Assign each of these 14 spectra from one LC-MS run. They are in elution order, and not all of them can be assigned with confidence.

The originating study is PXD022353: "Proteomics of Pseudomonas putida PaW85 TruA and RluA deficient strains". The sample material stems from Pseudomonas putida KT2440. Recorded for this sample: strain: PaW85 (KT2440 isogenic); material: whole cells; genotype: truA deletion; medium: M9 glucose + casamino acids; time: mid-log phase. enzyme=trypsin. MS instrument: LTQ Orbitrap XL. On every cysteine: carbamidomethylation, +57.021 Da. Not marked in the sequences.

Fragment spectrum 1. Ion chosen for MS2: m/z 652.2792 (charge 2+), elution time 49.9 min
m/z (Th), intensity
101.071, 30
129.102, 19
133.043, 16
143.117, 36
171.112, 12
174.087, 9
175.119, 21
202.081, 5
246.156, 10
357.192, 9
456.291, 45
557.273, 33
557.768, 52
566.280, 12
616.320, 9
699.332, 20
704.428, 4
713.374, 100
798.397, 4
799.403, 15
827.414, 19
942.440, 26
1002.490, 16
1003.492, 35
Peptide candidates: {"NSCDNPCPIAR": 0.99}
Matched peaks:
* 175.119 = y1
* 246.156 = y2
* 456.291 = y4
* 616.320 = y5
* 713.374 = y6
* 357.192 = y6^2
* 827.414 = y7
* 942.440 = y8
* 202.081 = b2
* 174.087 = a2
* 133.043 = immonium C(cam)

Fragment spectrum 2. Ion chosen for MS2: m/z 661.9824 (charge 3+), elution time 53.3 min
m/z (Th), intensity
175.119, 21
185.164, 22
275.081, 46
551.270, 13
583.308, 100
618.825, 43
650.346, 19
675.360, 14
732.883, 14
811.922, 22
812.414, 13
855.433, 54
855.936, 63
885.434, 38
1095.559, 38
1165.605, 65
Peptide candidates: {"NCSSADLAPADKNQLSHR": 0.90}
Matched peaks:
* 175.119 = y1
* 1165.605 = y10
* 583.308 = y10^2
* 618.825 = y11^2
* 675.360 = y12^2
* 732.883 = y13^2
* 811.922 = y15^2
* 855.433 = y16^2
* 275.081 = b2
* 855.936 = y16^2 isotope

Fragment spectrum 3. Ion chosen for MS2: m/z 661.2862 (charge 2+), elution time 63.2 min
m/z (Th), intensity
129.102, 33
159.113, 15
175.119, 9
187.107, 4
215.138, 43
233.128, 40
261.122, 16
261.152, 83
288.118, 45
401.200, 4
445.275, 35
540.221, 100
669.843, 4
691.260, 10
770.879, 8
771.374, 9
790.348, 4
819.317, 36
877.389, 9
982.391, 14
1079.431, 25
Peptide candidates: {"EIPYQDDDGNR": 0.99}
Matched peaks:
* 175.119 = y1
* 691.260 = y6
* 819.317 = y7
* 982.391 = y8
* 1079.431 = y9
* 540.221 = y9^2
* 215.138 = a2
* 233.128 = internal-PY-CO
* 261.122 = internal-PY

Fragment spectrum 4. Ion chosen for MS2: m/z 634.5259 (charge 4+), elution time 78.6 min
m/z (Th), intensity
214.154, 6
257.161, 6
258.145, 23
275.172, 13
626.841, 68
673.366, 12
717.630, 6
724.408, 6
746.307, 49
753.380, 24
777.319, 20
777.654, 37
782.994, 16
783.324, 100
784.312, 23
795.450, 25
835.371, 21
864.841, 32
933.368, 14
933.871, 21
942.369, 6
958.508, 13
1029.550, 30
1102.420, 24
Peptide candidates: {"GLQSGNLHTTATDHCCFCAEQK": 0.90}
Matched peaks:
* 275.172 = y2
* 942.369 = y7
* 1102.420 = y8
* 864.841 = y14^2
* 933.368 = y15^2
* 746.307 = y19^3
* 257.161 = y2-H2O
* 258.145 = y2-NH3
* 933.871 = y15^2 isotope

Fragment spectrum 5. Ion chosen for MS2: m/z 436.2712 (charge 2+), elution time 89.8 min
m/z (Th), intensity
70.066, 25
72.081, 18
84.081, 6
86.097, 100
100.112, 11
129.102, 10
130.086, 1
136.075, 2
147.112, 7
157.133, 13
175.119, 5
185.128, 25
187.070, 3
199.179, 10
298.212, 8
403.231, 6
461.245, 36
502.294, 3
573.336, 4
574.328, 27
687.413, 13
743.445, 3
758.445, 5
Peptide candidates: {"IAIIGATGR": 0.85, "ALILQASR": 0.10}
Matched peaks (best match):
* 175.119 = y1
* 461.245 = y5
* 574.328 = y6
* 687.413 = y7
* 758.445 = y8
* 185.128 = b2
* 298.212 = b3
* 157.133 = a2
* 86.097 = immonium L/I

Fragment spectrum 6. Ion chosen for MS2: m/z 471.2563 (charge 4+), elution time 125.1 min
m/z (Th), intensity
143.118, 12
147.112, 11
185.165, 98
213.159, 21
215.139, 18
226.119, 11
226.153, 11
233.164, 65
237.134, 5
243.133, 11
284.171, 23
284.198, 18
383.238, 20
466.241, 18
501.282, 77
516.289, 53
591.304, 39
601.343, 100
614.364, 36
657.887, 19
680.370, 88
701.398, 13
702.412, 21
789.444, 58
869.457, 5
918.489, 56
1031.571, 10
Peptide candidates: {"KPQFLSPSQMQNIVHK": 0.99}
Matched peaks:
* 147.112 = y1
* 284.171 = y2
* 383.238 = y3
* 869.457 = y7
* 591.304 = y10^2
* 226.153 = b2
* 501.282 = b4
* 614.364 = b5
* 701.398 = b6

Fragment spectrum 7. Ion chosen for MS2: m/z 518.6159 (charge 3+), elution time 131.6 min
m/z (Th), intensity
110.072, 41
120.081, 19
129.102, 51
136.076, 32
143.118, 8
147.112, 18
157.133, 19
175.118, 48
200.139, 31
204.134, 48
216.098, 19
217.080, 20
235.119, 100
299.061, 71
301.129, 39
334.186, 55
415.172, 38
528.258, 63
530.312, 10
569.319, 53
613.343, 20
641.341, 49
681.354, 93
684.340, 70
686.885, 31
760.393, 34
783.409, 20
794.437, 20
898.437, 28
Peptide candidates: {"PHVPVTELSQYVGK": 0.99}
Matched peaks:
* 147.112 = y1
* 204.134 = y2
* 681.354 = y6
* 794.437 = y7
* 235.119 = b2
* 334.186 = b3
* 530.312 = b5
* 760.393 = b7
* 129.102 = y1-H2O
* 613.343 = b6-H2O
* 216.098 = internal-SQ
* 110.072 = immonium H
* 136.076 = immonium Y
Probably co-isolated: YHNIIIMTDADVDGSHIR [z=4] - y1 175.118, b2 301.129, b3 415.172, b4 528.258, b5 641.341, y6 684.340, y7 783.409, y8 898.437

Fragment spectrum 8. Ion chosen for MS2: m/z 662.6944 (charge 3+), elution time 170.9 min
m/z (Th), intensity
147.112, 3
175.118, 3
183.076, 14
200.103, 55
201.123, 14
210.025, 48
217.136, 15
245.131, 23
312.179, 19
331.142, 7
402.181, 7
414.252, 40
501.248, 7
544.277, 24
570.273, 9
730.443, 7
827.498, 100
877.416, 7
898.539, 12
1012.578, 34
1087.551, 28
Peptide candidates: {"AQMAVSVTSVNAPALQALSK": 0.90}
Matched peaks:
* 147.112 = y1
* 730.443 = y7
* 827.498 = y8
* 414.252 = y8^2
* 898.539 = y9
* 1012.578 = y10
* 200.103 = b2
* 331.142 = b3
* 402.181 = b4
* 501.248 = b5
* 201.123 = y4-NH3^2
* 183.076 = b2-NH3
* 570.273 = b6-H2O

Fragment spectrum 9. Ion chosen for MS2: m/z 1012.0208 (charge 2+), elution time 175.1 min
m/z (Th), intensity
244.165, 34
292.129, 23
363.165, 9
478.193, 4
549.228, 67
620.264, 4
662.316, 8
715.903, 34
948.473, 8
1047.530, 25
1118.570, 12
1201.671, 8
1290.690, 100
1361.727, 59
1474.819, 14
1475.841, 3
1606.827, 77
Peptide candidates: {"DAYQAIAPSTESGLYLVPK": 0.90}
Matched peaks:
* 244.165 = y2
* 1290.690 = y12
* 1361.727 = y13
* 1474.819 = y14
* 478.193 = b4
* 549.228 = b5
* 662.316 = b6
* 292.129 = internal-YQ
* 363.165 = internal-AYQ

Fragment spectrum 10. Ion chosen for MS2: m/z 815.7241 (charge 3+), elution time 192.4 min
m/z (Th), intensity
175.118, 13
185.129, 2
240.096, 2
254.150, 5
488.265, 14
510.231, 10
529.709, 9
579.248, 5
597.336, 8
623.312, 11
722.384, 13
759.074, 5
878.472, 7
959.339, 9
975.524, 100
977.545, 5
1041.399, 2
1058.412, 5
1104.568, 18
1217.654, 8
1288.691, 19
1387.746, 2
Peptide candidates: {"EQWDDGNNVVAIEPGVVIGYDR": 0.50, "EQWDDGNNVVALEPGVVIGYDR": 0.50}
Matched peaks (best match):
* 175.118 = y1
* 510.231 = y4
* 623.312 = y5
* 722.384 = y6
* 878.472 = y8
* 975.524 = y9
* 488.265 = y9^2
* 1104.568 = y10
* 1217.654 = y11
* 1288.691 = y12
* 1387.746 = y13
* 959.339 = b8
* 1058.412 = b9
* 240.096 = b2-H2O
* 1041.399 = b9-NH3
* 185.129 = internal-AI
* 254.150 = internal-PGV

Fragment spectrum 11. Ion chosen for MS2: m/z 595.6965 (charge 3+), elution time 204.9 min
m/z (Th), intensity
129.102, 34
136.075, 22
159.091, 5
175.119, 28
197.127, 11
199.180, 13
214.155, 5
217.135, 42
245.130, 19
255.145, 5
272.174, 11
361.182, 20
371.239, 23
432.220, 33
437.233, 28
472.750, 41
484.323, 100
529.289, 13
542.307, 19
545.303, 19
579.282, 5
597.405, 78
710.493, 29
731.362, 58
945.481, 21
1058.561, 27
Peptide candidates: {"QLLQVHGDALLILVPR": 0.90}
Matched peaks:
* 175.119 = y1
* 272.174 = y2
* 371.239 = y3
* 484.323 = y4
* 597.405 = y5
* 710.493 = y6
* 255.145 = y2-NH3
* 437.233 = b8-H2O^2
* 945.481 = b9-NH3
* 472.750 = b9-H2O^2
* 1058.561 = b10-NH3
* 529.289 = b10-H2O^2
* 214.155 = a2
* 197.127 = internal-VP

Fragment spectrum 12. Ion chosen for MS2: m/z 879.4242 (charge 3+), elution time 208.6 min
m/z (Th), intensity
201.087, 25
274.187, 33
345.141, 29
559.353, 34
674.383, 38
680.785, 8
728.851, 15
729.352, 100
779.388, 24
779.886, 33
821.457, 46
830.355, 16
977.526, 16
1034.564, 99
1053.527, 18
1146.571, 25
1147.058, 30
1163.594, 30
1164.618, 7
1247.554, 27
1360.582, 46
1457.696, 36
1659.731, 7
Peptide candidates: {"TDQWDAGRLDSDLEGVGFDTLAVR": 0.90}
Matched peaks:
* 274.187 = y2
* 559.353 = y5
* 674.383 = y6
* 821.457 = y7
* 977.526 = y9
* 1034.564 = y10
* 1163.594 = y11
* 1053.527 = y20^2
* 1146.571 = y21^2
* 345.141 = b3
* 1360.582 = b12
* 680.785 = b12^2
* 1659.731 = b15
* 830.355 = b15^2

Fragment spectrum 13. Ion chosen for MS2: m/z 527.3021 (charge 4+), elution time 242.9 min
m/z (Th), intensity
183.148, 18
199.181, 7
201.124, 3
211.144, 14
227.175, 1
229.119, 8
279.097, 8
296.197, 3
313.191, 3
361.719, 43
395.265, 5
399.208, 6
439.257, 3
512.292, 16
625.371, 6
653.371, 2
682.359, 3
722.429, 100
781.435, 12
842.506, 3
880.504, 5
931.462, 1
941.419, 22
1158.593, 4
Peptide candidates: {"AGVGIHFVVYDLIPLLHSR": 0.90}
Matched peaks:
* 399.208 = y3
* 512.292 = y4
* 625.371 = y5
* 313.191 = y5^2
* 722.429 = y6
* 361.719 = y6^2
* 682.359 = b7
* 781.435 = b8
* 880.504 = b9
* 1158.593 = b11
* 183.148 = internal-IP-CO
* 199.181 = internal-LI-CO
* 201.124 = internal-DL-CO
* 211.144 = internal-IP
* 227.175 = internal-LI
* 229.119 = internal-DL
* 279.097 = internal-YD
* 439.257 = internal-DLIP

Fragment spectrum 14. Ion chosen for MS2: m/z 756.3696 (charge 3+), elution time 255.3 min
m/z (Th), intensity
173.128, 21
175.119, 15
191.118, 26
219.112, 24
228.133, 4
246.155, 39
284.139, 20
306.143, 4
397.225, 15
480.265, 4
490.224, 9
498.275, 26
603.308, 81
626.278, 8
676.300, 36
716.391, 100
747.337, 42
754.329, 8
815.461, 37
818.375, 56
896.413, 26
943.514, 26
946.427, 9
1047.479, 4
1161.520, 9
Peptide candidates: {"AFSPGSVLSFLNTQAAWEDAR": 0.90}
Matched peaks:
* 175.119 = y1
* 246.155 = y2
* 490.224 = y4
* 676.300 = y5
* 747.337 = y6
* 818.375 = y7
* 946.427 = y8
* 1047.479 = y9
* 1161.520 = y10
* 219.112 = b2
* 306.143 = b3
* 191.118 = a2
* 228.133 = internal-LN
Probably co-isolated: TVPWLTPEGDVQQVIGEIER [z=3] - y5 603.308, y6 716.391, y7 815.461, y8 943.514